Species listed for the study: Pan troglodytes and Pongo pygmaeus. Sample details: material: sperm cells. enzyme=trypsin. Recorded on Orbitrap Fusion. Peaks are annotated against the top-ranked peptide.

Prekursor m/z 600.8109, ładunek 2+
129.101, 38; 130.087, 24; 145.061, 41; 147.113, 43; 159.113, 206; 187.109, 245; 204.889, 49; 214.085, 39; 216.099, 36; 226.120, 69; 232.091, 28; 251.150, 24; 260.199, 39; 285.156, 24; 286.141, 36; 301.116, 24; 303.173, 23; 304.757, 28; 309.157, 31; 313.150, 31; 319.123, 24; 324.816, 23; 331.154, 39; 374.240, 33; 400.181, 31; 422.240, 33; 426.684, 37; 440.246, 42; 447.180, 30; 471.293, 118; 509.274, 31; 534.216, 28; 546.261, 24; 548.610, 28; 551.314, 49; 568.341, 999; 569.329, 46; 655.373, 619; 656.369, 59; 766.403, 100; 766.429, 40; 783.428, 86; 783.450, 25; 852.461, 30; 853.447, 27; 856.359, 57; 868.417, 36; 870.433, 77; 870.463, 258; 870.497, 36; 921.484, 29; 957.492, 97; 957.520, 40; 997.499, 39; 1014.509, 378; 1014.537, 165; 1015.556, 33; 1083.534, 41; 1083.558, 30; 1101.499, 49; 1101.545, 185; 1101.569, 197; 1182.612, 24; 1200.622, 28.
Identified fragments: y(1) 147.113, y(2) 260.199, y(3) 374.240, y(4) 471.293, y(5) 568.341, y(6) 655.373, y(7) 783.428, y(8) 870.463, y(9) 957.492, y(10) 1014.509, y(11) 1101.545, b(2) 187.109, b(4) 331.154, b(6) 546.261, y(1)-H2O 129.101, y(1)-NH3 130.087, y(5)-NH3 551.314, y(7)-NH3 766.403, y(8)-H2O 852.461, y(8)-NH3 853.447, y(10)-NH3 997.499, y(11)-H2O 1083.534, b(3)-H2O 226.120, b(4)-H2O 313.150, b(5)-H2O 400.181, a(2) 159.113, precursor 1200.622, internal SG 145.061, internal SGS 232.091, internal PPN 309.157, internal SGSS 319.123, internal PPNL 422.240
Best hit: VSGSSQSPPNLK
Assignment confidence: 0.99
Could also be: -
PTMs: none | Error: -6.1 ppm | Source protein: AKAP3 isoform 1 (AKAP3, A0A6D2XEQ1) | Residues: 202-213 | Species: Pan troglodytes | Residues the ladder does not order: none